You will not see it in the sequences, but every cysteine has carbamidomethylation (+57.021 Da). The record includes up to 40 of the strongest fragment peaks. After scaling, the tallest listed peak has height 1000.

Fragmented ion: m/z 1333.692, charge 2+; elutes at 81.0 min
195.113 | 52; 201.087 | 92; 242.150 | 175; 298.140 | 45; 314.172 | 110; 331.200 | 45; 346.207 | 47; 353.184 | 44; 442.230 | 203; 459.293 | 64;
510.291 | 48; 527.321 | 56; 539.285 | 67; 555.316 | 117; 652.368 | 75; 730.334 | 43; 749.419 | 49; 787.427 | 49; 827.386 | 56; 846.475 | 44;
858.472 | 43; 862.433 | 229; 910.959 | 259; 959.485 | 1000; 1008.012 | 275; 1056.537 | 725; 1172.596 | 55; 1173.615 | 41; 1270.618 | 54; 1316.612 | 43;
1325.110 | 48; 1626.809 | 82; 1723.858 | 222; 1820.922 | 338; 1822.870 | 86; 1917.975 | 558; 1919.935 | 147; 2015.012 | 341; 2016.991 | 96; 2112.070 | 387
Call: AELQLPPPPPPGHYGAWAAQELQAK (firm, 99%)
Modified residues: none | Molecular formula: C124H184N32O34 | Calculated monoisotopic mass: 2665.3653 Da | Matched intensity: 87% | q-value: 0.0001 | Protein match: Splicing factor 3B subunit 2 (SF3B2, Q13435) | Species: Homo sapiens | Observed mass: 2665.369 Da | Residues whose order the peaks leave open: A1-E2, P11-Y14, G15-W17, A19-E21, Q23-K25
Assigned peaks: 346.207 -> y3; 459.293 -> y4; 787.427 -> y7; 858.472 -> y8; 1172.596 -> y11; 1626.809 -> y15; 1723.858 -> y16; 862.433 -> y16++; 1820.922 -> y17; 910.959 -> y17++; 1917.975 -> y18; 959.485 -> y18++; 2015.012 -> y19; 1008.012 -> y19++; 2112.070 -> y20; 1056.537 -> y20++; 201.087 -> b2; 314.172 -> b3; 442.230 -> b4; 555.316 -> b5; 652.368 -> b6; 749.419 -> b7; 846.475 -> b8; 527.321 -> a5; 195.113 -> internal PP; 242.150 -> internal LQ

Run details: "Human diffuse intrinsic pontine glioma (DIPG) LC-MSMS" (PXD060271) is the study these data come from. Species: Homo sapiens. Sample conditions: material: cells; extract: anti-Flag immunoprecipitation. Digestion enzyme: trypsin. Instrument and fragmentation method: Q Exactive HF, HCD.